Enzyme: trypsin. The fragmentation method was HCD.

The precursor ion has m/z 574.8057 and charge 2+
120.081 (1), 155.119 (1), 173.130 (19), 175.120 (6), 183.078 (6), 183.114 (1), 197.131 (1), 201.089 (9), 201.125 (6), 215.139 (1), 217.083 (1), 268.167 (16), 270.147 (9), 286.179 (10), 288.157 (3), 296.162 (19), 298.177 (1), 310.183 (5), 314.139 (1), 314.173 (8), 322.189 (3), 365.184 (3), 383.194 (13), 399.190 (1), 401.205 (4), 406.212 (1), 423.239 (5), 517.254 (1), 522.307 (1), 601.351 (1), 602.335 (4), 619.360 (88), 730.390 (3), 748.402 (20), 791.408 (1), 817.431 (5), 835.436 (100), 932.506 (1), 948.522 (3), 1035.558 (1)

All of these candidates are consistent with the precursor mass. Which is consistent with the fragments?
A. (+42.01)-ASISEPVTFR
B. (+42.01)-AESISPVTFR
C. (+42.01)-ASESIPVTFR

It is A, (+42.01)-ASISEPVTFR.

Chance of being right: 99%
Peak labels: imm F at 120.081; internal-SI-CO at 173.130; y(1) at 175.120; b(2)-H2O at 183.078; internal-SI-H2O at 183.114; internal-PV at 197.131; b(2) at 201.089; internal-SI at 201.125; internal-SE at 217.083; internal-SIS-H2O at 270.147; a(3) at 286.179; internal-SIS at 288.157; b(3)-H2O at 296.162; internal-PVT at 298.177; y(5)^2+ at 310.183; internal-SEP at 314.139; b(3) at 314.173; y(2) at 322.189; b(4)-H2O at 383.194; b(4) at 401.205; y(3)-NH3 at 406.212; y(3) at 423.239; y(4) at 522.307; y(5)-H2O at 601.351; y(5)-NH3 at 602.335; y(5) at 619.360; y(6)-H2O at 730.390; y(6) at 748.402; y(7)-H2O at 817.431; y(7) at 835.436; y(8) at 948.522; y(9) at 1035.558